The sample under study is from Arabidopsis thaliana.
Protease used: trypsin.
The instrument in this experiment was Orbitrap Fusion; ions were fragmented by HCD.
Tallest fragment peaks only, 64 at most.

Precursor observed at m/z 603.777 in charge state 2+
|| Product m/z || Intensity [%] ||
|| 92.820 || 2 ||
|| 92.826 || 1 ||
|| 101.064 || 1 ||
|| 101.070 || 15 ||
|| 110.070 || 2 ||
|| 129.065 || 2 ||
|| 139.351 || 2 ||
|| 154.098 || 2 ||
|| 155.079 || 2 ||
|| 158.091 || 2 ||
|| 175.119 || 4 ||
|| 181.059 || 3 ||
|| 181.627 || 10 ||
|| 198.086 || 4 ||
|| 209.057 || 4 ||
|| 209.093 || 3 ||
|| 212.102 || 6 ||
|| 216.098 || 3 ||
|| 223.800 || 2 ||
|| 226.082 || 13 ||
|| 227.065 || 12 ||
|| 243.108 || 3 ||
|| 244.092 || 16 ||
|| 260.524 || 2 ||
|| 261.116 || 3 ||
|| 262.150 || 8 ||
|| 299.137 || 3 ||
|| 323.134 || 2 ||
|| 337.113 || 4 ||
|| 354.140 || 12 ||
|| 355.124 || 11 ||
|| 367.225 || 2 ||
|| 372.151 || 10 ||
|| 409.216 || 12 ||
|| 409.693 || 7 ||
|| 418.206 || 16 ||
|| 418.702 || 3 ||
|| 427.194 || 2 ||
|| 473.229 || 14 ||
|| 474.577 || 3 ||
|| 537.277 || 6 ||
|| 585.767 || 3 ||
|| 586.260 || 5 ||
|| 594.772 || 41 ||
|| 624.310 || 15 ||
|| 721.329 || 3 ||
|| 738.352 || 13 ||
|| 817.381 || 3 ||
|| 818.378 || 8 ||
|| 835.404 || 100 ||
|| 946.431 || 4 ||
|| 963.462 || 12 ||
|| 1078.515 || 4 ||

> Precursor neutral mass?
1205.539 Da, the result of (m/z minus 1.00728) times 2.

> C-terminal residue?
R, that is, arginine.

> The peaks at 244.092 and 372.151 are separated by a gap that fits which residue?
With a residue mass of 128.059, glutamine (Q) matches the gap of 128.059.

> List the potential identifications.
  QDQPNSQFSR: 0.99

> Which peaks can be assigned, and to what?
a1 at 101.070, y1-NH3 at 158.091, y1 at 175.119, internal PN at 212.102, a2 at 216.098, b2-H2O at 226.082, b2-NH3 at 227.065, b2 at 244.092, y2 at 262.150, internal PNS at 299.137, b3-H2O at 354.140, b3-NH3 at 355.124, b3 at 372.151, y3 at 409.216, y7-NH3++ at 409.693, y7++ at 418.206, internal QPNS at 427.194, y8-H2O++ at 473.229, y4 at 537.277, parent-H2O++ at 594.772, y5 at 624.310, y6-NH3 at 721.329, y6 at 738.352, y7-NH3 at 818.378, y7 at 835.404, y8-NH3 at 946.431, y8 at 963.462

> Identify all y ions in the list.
y1, y2, y3, y4, y5, y6, y7 and y8.

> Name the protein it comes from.
Eukaryotic translation initiation factor isoform 4G-1 (EIF(ISO)4G1, Q93ZT6), residues 171 to 180; the same sequence is also encoded elsewhere (other genes: 1).

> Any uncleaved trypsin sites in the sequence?
None were missed.

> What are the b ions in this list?
b2 and b3.